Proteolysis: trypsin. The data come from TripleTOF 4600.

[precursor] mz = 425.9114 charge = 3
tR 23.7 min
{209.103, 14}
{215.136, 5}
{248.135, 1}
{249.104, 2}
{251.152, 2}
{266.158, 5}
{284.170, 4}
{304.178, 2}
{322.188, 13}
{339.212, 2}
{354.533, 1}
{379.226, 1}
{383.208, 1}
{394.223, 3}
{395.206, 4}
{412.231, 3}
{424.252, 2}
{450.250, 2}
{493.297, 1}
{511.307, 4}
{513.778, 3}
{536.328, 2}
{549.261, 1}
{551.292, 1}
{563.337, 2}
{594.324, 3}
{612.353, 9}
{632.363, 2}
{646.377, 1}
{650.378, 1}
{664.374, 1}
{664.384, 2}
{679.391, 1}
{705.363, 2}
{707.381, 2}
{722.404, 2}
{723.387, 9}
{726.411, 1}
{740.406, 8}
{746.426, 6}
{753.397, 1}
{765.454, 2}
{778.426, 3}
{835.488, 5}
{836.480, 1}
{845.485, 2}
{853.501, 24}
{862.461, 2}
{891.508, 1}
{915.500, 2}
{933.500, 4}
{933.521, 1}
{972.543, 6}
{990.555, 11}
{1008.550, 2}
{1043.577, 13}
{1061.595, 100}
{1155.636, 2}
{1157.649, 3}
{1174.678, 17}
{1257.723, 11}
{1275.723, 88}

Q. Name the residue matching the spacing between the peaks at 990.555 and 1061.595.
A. That is a gap of 71.040, so it matches alanine (A) (residue mass 71.037).

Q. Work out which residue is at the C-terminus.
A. Lysine, i.e. K.

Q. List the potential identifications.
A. TIAHLQTVQHK, 0.99

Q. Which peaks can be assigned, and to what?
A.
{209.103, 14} [int(AH)]
{215.136, 5} [b2]
{248.135, 1} [unassigned]
{249.104, 2} [unassigned]
{251.152, 2} [int(HL)]
{266.158, 5} [unassigned]
{284.170, 4} [y2]
{304.178, 2} [unassigned]
{322.188, 13} [int(IAH)]
{339.212, 2} [unassigned]
{354.533, 1} [y9^3]
{379.226, 1} [unassigned]
{383.208, 1} [unassigned]
{394.223, 3} [y3-H2O]
{395.206, 4} [y3-NH3]
{412.231, 3} [y3]
{424.252, 2} [unassigned]
{450.250, 2} [int(AHLQ)]
{493.297, 1} [unassigned]
{511.307, 4} [y4]
{513.778, 3} [unassigned]
{536.328, 2} [b5]
{549.261, 1} [unassigned]
{551.292, 1} [unassigned]
{563.337, 2} [unassigned]
{594.324, 3} [y5-H2O]
{612.353, 9} [y5]
{632.363, 2} [unassigned]
{646.377, 1} [b6-H2O]
{650.378, 1} [unassigned]
{664.374, 1} [b6]
{664.384, 2} [unassigned]
{679.391, 1} [unassigned]
{705.363, 2} [unassigned]
{707.381, 2} [unassigned]
{722.404, 2} [y6-H2O]
{723.387, 9} [y6-NH3]
{726.411, 1} [unassigned]
{740.406, 8} [y6]
{746.426, 6} [unassigned]
{753.397, 1} [unassigned]
{765.454, 2} [unassigned]
{778.426, 3} [unassigned]
{835.488, 5} [y7-H2O]
{836.480, 1} [y7-NH3]
{845.485, 2} [unassigned]
{853.501, 24} [y7]
{862.461, 2} [unassigned]
{891.508, 1} [unassigned]
{915.500, 2} [unassigned]
{933.500, 4} [unassigned]
{933.521, 1} [unassigned]
{972.543, 6} [y8-H2O]
{990.555, 11} [y8]
{1008.550, 2} [unassigned]
{1043.577, 13} [y9-H2O]
{1061.595, 100} [y9]
{1155.636, 2} [unassigned]
{1157.649, 3} [y10-NH3]
{1174.678, 17} [y10]
{1257.723, 11} [unassigned]
{1275.723, 88} [prec]